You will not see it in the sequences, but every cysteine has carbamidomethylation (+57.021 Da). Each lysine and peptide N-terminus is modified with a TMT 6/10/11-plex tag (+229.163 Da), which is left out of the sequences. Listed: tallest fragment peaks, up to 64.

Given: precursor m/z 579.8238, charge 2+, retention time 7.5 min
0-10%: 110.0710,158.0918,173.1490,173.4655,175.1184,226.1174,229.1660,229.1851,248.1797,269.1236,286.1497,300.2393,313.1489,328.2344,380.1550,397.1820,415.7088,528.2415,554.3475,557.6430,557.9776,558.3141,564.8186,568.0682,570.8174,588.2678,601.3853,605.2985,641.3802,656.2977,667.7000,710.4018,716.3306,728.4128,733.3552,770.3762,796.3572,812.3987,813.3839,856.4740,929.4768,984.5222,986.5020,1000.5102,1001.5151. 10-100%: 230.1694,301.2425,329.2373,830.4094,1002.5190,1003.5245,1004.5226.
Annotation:
175.1184 → y1 +R
605.2985 → y5
733.3552 → y6 +Q
830.4094 → y7 +P
415.7088 → y7++
329.2373 → b1 +V
554.3475 → b3 +PQ
641.3802 → b4 +S
728.4128 → b5 +S
856.4740 → b6 +Q
984.5222 → b7 +Q
158.0918 → y1-NH3
286.1497 → y2-NH3
588.2678 → y5-NH3
716.3306 → y6-NH3
812.3987 → y7-H2O
813.3839 → y7-NH3
710.4018 → b5-H2O
301.2425 → a1
570.8174 → precursor-H2O++
226.1174 → PQ internal
313.1489 → PQS internal
528.2415 → PQSSQ internal
656.2977 → PQSSQQ internal
230.1694 → tag ion
Peptide: VPQSSQQR
Match confidence: 0.99
Chemical formula: C45[13C]4H84N15[15N]O16; Bond coverage: 7 of 7; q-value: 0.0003; Order not shown by the fragments: none

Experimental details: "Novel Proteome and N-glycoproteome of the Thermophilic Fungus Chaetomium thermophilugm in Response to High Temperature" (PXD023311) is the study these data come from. The sample originates from Thermochaetoides thermophila. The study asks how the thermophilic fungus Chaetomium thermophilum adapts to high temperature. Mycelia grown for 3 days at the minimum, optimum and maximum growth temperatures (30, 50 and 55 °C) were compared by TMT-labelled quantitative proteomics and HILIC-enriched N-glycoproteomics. The sample: strain: CGMCC 3.17990; material: mycelium; medium: CCM medium; time: 3 days growth; temperature: 30, 50 and 55 °C mixed in one TMT set; fraction: 12. The enzyme used for digestion was trypsin. Setup: Q Exactive Plus, HCD.